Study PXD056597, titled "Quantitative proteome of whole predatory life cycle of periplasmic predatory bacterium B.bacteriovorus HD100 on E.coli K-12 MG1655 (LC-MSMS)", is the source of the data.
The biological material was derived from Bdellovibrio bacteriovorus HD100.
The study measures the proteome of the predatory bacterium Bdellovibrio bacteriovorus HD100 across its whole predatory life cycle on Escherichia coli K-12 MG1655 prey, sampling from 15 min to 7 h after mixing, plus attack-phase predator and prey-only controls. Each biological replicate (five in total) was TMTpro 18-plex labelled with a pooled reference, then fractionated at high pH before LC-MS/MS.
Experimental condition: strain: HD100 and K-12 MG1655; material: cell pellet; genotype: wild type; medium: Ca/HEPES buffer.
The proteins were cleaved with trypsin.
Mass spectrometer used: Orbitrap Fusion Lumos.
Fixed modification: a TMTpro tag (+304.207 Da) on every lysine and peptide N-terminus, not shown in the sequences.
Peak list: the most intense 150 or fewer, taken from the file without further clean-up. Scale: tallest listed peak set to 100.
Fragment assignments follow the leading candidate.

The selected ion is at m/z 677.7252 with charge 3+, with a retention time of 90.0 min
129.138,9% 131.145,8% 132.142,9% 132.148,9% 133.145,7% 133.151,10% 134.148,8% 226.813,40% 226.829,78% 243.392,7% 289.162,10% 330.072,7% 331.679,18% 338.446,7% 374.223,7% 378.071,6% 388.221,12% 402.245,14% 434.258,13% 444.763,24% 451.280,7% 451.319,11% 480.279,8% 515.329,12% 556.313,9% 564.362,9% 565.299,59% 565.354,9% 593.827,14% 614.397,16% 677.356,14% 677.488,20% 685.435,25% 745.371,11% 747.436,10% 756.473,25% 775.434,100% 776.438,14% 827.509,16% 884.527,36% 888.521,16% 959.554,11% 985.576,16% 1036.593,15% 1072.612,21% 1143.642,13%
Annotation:
b4	775.434
b2	565.299
y10	884.527
y7	685.435
y8	756.473
y12	1072.612
b5	888.521
y6	614.397
y9	827.509
y11	985.576
y4	402.245
b4 iso1	776.438
y13	1143.642
b1	434.258
y5	515.329
b6	959.554
y3	289.162
a4	747.436
reporter	133.151
reporter	129.138
reporter	132.142
reporter	132.148
reporter	134.148
reporter	131.145
reporter	133.145
Candidates: {"EMPILASTGAAAVLLGGR": "99%"}
PTMs: only the fixed ones
Calculated mass: 2030.1519 Da
Precursor error: +0.9 ppm
Cleavages seen: 14 of 17
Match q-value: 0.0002
Source protein: ATP-dependent DNA helicase Pif1 (pif1, Q6MHJ5)
Residues: 75-92
Protein's organism: Bdellovibrio bacteriovorus
Measured neutral mass: 2030.154 Da
Residues whose order the peaks leave open: P3-I4, G16-R18